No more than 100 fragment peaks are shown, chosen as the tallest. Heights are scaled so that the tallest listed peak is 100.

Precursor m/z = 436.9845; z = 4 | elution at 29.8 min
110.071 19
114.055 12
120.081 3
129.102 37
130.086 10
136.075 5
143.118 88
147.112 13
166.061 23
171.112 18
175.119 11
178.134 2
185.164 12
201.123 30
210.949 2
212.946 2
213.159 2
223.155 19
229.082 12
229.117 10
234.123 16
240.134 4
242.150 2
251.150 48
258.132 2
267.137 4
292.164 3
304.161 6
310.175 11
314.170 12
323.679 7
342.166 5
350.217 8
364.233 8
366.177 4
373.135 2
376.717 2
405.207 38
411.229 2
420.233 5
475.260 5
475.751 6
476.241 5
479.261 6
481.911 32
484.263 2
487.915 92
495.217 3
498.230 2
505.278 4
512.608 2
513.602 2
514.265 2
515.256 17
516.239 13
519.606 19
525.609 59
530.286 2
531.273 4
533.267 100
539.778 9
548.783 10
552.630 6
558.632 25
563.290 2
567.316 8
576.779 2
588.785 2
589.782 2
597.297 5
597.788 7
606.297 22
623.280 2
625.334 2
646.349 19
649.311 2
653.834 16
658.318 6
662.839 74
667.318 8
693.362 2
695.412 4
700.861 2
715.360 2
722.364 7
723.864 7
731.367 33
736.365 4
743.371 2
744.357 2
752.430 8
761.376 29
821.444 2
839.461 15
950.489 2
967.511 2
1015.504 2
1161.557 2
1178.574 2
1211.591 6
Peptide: AVIHIDEQSGKEKYK
Reliability: almost certain
Modified residues: none | Elemental formula: C77H125N21O25 | Calculated monoisotopic mass: 1743.9155 Da | Precursor mass error: -3.8 ppm | Backbone bonds with an ion: 13 of 14 | Taxon: Homo sapiens | Order taken from the database: E12-K13
Assignments: 110.071 imm. H | 129.102 y1-H2O | 130.086 y1-NH3 | 136.075 imm. Y | 143.118 a2 | 147.112 y1 | 171.112 b2 | 185.164 int(VI-CO) | 201.123 int(ID-CO) | 213.159 int(VI) | 223.155 int(IH-CO) | 229.117 int(ID) | 251.150 int(IH) | 292.164 y2-H2O | 310.175 y2 | 350.217 int(VIH) | 364.233 int(IHI) | 366.177 int(HID) | 373.135 int(DEQ) | 376.717 y6 2+ | 411.229 y7-H2O 2+ | 420.233 y7 2+ | 475.260 y8-H2O 2+ | 475.751 y8-NH3 2+ | 479.261 int(IHID) | 484.263 y8 2+ | 487.915 y12 3+ | 495.217 int(HIDE) | 525.609 y13 3+ | 539.778 y9-H2O 2+ | 548.783 y9 2+ | 558.632 y14 3+ | 567.316 y4 | 597.297 y10-H2O 2+ | 597.788 y10-NH3 2+ | 606.297 y10 2+ | 653.834 y11-H2O 2+ | 662.839 y11 2+ | 695.412 y5 | 722.364 y12-H2O 2+ | 731.367 y12 2+ | 752.430 y6 | 821.444 y7-H2O | 839.461 y7 | 950.489 y8-NH3 | 967.511 y8 | 1211.591 y10

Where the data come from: Biological source: Homo sapiens. Proteolysis: trypsin. For these spectra the fragmentation method was HCD.